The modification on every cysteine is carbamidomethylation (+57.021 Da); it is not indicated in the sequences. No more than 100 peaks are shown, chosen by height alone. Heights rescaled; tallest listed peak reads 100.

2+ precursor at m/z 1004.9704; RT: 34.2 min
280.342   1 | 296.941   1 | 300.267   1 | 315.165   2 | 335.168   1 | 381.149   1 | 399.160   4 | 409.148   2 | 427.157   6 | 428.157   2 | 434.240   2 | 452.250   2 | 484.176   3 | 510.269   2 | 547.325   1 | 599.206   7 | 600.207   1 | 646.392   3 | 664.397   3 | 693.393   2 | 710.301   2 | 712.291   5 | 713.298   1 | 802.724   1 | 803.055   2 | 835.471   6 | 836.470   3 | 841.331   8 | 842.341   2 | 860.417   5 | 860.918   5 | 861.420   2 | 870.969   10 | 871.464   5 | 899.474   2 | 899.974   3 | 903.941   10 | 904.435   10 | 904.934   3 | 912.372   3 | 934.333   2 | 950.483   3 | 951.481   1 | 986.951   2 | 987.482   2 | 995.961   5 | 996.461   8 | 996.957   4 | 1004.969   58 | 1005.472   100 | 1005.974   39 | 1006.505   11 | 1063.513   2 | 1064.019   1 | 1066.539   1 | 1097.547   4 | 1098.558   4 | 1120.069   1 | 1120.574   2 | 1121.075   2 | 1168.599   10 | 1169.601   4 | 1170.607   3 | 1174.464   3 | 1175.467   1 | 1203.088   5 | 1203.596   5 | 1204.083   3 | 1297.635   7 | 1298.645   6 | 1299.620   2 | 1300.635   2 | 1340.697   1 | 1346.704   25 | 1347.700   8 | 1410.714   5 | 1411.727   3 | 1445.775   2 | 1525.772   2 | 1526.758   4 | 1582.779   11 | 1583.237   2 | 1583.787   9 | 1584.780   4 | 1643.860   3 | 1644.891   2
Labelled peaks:
y5	693.393
y7 +AA	835.471
y8 +D	950.483
y9 +F	1097.547
y10 +A	1168.599
y11 +E	1297.635
y12 +L	1410.714
y13 +D	1525.772
y14 +G	1582.779
y15++ +H	860.417
y16++ +S	903.941
b4	427.157
b5 +G	484.176
b6 +D	599.206
b7 +L	712.291
b8 +E	841.331
b9 +A	912.372
b11 +FD	1174.464
b4-H2O	409.148
a4	399.160
prec-H2O++	995.961
prec-NH3++	996.461
prec++	1004.969
b4 iso1	428.157
b6 iso1	600.207
b7 iso1	713.298
y7 iso1	836.470
b8 iso1	842.341
y15++ iso1	860.918
y15++ iso2	861.420
y16++ iso1	904.435
y16++ iso2	904.934
y8 iso1	951.481
prec-NH3++ iso1	996.957
prec++ iso1	1005.472
prec++ iso2	1005.974
y9 iso1	1098.558
y10 iso1	1169.601
y10 iso2	1170.607
b11 iso1	1175.467
y11 iso1	1298.645
y12 iso1	1411.727
y14 iso1	1583.787
y14 iso2	1584.780
Possible peptides:
1. SDSHGDLEAFDAAYELLR (0.99)
PTMs: none
Molecular formula: C87H129N23O32
Calculated monoisotopic mass: 2007.9174 Da
Explained intensity: 74%
Bond coverage: 11 of 17
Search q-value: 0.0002
Protein match: Calcineurin-like phosphoesterase domain-containing protein (MXAN_4186, Q1D4R2)
Protein positions: 6-23
Taxon: Myxococcus xanthus
Measured neutral mass: 2007.926 Da
Cleavage: one end was not made by the enzyme
Stretches of unproven order: S1-D2, Y14-R18

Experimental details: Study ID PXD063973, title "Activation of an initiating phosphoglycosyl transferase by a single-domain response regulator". The sample material stems from Myxococcus xanthus DK 1622. The sample: strain: DK1622 background; material: cells. Proteins were digested with trypsin. Data were collected with HCD fragmentation on Orbitrap Exploris 480.